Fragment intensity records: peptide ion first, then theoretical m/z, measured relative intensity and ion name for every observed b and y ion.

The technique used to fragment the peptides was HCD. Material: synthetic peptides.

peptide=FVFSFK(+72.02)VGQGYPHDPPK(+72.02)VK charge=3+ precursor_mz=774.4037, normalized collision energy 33
(1493.775, 5) y13
(1394.706, 14) y12
(1209.626, 7) y10
(1152.605, 4) y9
(1038.033, 5) y17^2
(989.541, 24) y8
(964.499, 5) y16^2
(920.983, 4) y15^2
(892.489, 3) y7
(847.449, 6) y14^2
(755.430, 4) y6
(747.391, 11) y13^2
(697.857, 10) y12^2
(640.403, 100) y5
(543.350, 6) y4
(495.274, 9) y8^2
(481.245, 4) b4
(446.748, 2) y7^2
(446.297, 3) y3
(394.213, 3) b3
(247.144, 25) b2
(246.181, 4) y2
(147.113, 5) y1

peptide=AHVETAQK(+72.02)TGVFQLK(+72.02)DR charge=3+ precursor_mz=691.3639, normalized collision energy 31
(1463.785, 1) y11
(1341.680, 5) b12
(1335.727, 7) y10
(1135.611, 27) y9
(1095.543, 4) b10
(1038.521, 3) b9
(1034.563, 43) y8
(977.541, 14) y7
(949.486, 1) b16^2
(937.474, 7) b8
(878.473, 58) y6
(737.358, 31) b7
(735.373, 2) b13^2
(732.396, 14) y11^2
(731.405, 34) y5
(609.299, 27) b6
(603.346, 59) y4
(548.275, 28) b10^2
(538.262, 24) b5
(519.764, 1) b9^2
(490.262, 39) y3
(469.241, 33) b8^2
(439.740, 9) y6^2
(437.214, 14) b4
(369.182, 2) b7^2
(366.206, 9) y5^2
(308.172, 19) b3
(290.146, 11) y2
(219.111, 3) b4^2
(209.103, 31) b2
(175.119, 100) y1

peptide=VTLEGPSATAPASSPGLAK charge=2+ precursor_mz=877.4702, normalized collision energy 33
(1553.817, 2) y17
(1440.733, 11) y16
(1423.706, 2) b16
(1311.690, 34) y15
(1254.669, 35) y14
(1157.616, 11) y13
(1070.584, 13) y12
(999.547, 43) y11
(927.478, 1) b10
(898.499, 33) y10
(827.462, 100) y9
(730.409, 5) y8
(659.372, 13) y7
(656.349, 3) y15^2
(627.838, 4) y14^2
(572.340, 12) y6
(500.277, 1) y11^2
(500.271, 1) b5
(485.308, 48) y5
(443.250, 3) b4
(414.235, 2) y9^2
(388.255, 1) y4
(331.234, 1) y3
(314.207, 5) b3
(218.150, 8) y2
(201.123, 13) b2
(147.113, 4) y1

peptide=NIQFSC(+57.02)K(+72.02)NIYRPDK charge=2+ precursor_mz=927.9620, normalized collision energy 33
(1105.600, 47) y8
(905.484, 72) y7
(791.441, 30) y6
(678.357, 83) y5
(590.293, 4) b5
(515.294, 63) y4
(503.261, 22) b4
(359.193, 62) y3
(356.193, 100) b3
(262.140, 9) y2
(228.134, 99) b2
(147.113, 25) y1

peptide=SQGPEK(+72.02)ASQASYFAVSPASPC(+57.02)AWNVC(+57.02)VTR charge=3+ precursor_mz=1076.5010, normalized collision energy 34
(1703.799, 20) y15
(1604.731, 59) y14
(1420.646, 25) y12
(1306.591, 25) b12
(1143.528, 44) b11
(985.458, 100) b9
(802.869, 28) y14^2
(759.353, 39) y13^2
(370.172, 21) b4
(273.119, 32) b3
(216.098, 25) b2
(175.119, 44) y1

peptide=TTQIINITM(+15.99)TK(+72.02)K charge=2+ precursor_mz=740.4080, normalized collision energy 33
(1277.713, 8) y10
(1149.655, 36) y9
(1036.571, 97) y8
(923.487, 100) y7
(809.444, 27) y6
(784.456, 6) b7
(696.360, 68) y5
(667.355, 5) b11^2
(595.312, 21) y4
(557.329, 5) b5
(448.277, 39) y3
(444.245, 44) b4
(347.229, 25) y2
(331.161, 76) b3
(203.103, 17) b2
(147.113, 21) y1

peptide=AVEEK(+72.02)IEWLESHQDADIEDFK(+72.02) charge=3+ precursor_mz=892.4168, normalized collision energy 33
(1933.845, 6) y15
(1804.802, 10) y14
(1618.723, 17) y13
(1505.639, 33) y12
(1253.069, 11) y19^2
(1124.026, 22) y17^2
(1024.447, 47) y8
(1023.968, 47) y16^2
(967.426, 47) y15^2
(902.905, 35) y14^2
(838.383, 12) y6
(809.865, 34) y13^2
(753.323, 15) y12^2
(742.398, 5) b6
(629.314, 22) b5
(300.155, 26) b3
(171.113, 100) b2
(110.071, 10) y1^2

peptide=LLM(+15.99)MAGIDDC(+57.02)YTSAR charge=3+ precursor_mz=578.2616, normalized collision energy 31
(1157.489, 1) y10
(976.448, 1) b9
(861.421, 2) b8
(753.805, 1) y13^2
(746.394, 12) b7
(633.310, 32) b6
(597.299, 79) y5
(576.288, 18) b5
(550.737, 1) y9^2
(505.251, 3) b4
(434.236, 100) y4
(374.211, 20) b3
(333.188, 34) y3
(246.156, 18) y2
(227.175, 13) b2
(217.622, 6) y4^2
(175.119, 54) y1

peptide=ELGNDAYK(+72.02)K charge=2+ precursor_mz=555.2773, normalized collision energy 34
(980.505, 4) y8
(867.421, 100) y7
(810.399, 16) y6
(696.356, 44) y5
(600.262, 1) b6
(581.329, 46) y4
(510.292, 55) y3
(490.756, 2) y8^2
(434.214, 1) y7^2
(405.703, 1) y6^2
(347.229, 82) y2
(300.155, 1) b3
(291.168, 1) y4^2
(243.134, 11) b2
(147.113, 31) y1

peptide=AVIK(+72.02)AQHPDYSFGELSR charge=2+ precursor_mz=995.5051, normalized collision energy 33
(1307.601, 20) y11
(1170.543, 100) y10
(958.463, 26) y8
(555.350, 15) b5
(459.264, 65) b8^2
(375.235, 15) y3
(175.119, 37) y1
(171.113, 13) b2

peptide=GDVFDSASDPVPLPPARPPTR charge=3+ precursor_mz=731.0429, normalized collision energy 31
(1494.711, 1) b15
(1101.653, 1) y10
(1067.550, 2) y20^2
(960.502, 16) y18^2
(891.516, 4) y8
(886.968, 14) y17^2
(829.455, 21) y16^2
(785.939, 5) y15^2
(750.420, 19) y14^2
(706.904, 6) y13^2
(692.289, 4) b7
(649.391, 100) y12^2
(621.251, 1) b6
(551.330, 23) y10^2
(534.219, 1) b5
(502.804, 2) y9^2
(470.272, 15) y4
(446.262, 7) y8^2
(419.193, 7) b4
(397.735, 3) y7^2
(272.124, 23) b3
(175.119, 61) y1
(173.056, 2) b2

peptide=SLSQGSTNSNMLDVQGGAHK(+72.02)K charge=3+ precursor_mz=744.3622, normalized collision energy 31
(1369.689, 6) y12
(1255.646, 2) y11
(1124.606, 18) y10
(1072.524, 44) y20^2
(1015.982, 3) y19^2
(1011.522, 10) y9
(908.436, 27) y17^2
(896.495, 12) y8
(879.926, 17) y16^2
(862.390, 2) b9
(836.410, 2) y15^2
(797.426, 19) y7
(785.886, 27) y14^2
(669.368, 42) y6
(612.346, 4) y5
(562.807, 1) y10^2
(555.325, 13) y4
(484.288, 15) y3
(416.214, 21) b4
(347.229, 19) y2
(288.155, 37) b3
(242.648, 4) y3^2
(201.123, 100) b2
(147.113, 86) y1

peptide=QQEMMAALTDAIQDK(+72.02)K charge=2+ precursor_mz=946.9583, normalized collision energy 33
(1245.668, 51) y11
(1174.631, 43) y10
(1103.594, 58) y9
(990.510, 69) y8
(889.463, 30) y7
(774.436, 24) y6
(703.398, 42) y5
(590.314, 65) y4
(462.256, 38) y3
(386.167, 69) b3
(347.229, 100) y2
(257.124, 56) b2
(147.113, 76) y1